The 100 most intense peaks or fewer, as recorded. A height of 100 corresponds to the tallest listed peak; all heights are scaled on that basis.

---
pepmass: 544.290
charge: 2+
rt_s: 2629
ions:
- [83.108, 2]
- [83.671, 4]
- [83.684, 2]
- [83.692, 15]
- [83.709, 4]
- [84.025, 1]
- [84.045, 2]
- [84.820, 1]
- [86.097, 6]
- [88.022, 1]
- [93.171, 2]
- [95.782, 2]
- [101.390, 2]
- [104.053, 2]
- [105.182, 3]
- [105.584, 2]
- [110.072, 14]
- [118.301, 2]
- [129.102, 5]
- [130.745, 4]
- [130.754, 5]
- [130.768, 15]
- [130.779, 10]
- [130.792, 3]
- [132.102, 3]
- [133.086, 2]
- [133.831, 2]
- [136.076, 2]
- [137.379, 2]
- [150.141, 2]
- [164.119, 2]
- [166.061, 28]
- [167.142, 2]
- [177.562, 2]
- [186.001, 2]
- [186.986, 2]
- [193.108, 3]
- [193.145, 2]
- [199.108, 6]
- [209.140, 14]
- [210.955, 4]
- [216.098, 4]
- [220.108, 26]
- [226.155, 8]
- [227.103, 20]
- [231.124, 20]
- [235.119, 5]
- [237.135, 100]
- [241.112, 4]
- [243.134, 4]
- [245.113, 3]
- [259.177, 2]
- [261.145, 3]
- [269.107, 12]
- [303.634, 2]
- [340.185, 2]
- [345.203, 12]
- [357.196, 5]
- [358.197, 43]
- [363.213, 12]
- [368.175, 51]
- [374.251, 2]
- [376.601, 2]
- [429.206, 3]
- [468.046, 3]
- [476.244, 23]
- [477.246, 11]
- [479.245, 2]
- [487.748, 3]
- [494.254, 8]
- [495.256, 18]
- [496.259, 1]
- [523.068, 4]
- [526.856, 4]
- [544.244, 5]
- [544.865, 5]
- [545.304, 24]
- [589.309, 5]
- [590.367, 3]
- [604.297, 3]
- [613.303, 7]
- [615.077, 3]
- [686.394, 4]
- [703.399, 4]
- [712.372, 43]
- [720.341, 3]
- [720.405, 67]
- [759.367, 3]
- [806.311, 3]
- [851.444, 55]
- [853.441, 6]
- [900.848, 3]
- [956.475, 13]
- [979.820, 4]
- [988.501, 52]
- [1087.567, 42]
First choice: VHMPKHPEL
Reliability: confident, 99%
Elemental formula: C49H78N14O12S
Calculated mass: 1086.5644 Da
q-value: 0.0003
Order taken from the database: P4-K5
Assignments: 132.102 = y1, 261.145 = y2, 358.197 = y3, 495.256 = y4, 720.405 = y6, 851.444 = y7, 988.501 = y8, 237.135 = b2, 368.175 = b3, 956.475 = b8, 243.134 = y2-H2O, 340.185 = y3-H2O, 477.246 = y4-H2O, 712.372 = b6-H2O, 209.140 = a2, 1087.567 = p, 199.108 = internal PE-CO, 226.155 = internal PK, 227.103 = internal PE, 235.119 = internal HP, 241.112 = internal HM-CO, 269.107 = internal HM, 357.196 = internal MPK, 363.213 = internal PKH, 494.254 = internal HMPK, 589.309 = internal PKHPE, 84.045 = imm E-H2O, 86.097 = imm L/I, 104.053 = imm M, 110.072 = imm H, 496.259 = y4 M+1

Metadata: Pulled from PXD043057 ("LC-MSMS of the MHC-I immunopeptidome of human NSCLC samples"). The specimen is from Homo sapiens. Experimental condition: material: lung tumor tissue; clinical group: non-small cell lung carcinoma; extract: MHC class I immunoprecipitation (W6/32), eluted peptides. The peptides were measured without protease digestion. Instrument: orbitrap.